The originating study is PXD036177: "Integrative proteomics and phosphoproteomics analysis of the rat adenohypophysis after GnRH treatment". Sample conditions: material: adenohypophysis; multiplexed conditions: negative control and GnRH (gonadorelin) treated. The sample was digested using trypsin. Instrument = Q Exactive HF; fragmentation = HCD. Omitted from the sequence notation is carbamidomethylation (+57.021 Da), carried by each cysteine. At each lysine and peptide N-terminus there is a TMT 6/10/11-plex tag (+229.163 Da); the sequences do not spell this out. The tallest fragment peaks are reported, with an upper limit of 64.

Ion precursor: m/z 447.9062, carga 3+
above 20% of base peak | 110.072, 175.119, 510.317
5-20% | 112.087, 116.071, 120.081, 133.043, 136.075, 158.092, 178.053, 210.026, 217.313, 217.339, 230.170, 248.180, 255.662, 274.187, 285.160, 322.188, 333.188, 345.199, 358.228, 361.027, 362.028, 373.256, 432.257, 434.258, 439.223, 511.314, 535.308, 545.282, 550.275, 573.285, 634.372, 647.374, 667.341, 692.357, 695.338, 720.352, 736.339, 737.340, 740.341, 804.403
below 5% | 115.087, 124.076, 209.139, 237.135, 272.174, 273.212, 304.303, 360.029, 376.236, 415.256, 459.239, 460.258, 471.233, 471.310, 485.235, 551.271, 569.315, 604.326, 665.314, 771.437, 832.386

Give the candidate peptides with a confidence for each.
GFTCHHVVR, very high, 99%

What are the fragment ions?
110.07,immonium H
112.09,immonium R-NH3
120.08,immonium F
133.04,immonium C(cam)
158.09,y1-NH3
175.12,y1
209.14,internal HV-CO
230.17,tag ion
237.14,internal HV
255.66,y4++
274.19,y2
373.26,y3
434.26,b2
485.24,b6++
510.32,y4
535.31,b3
647.37,y5
667.34,a4
695.34,b4
804.40,a5
832.39,b5

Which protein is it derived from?
Insulin receptor (Insr, P15127), residues 1081 to 1089; it is shared, with other genes numbering 2.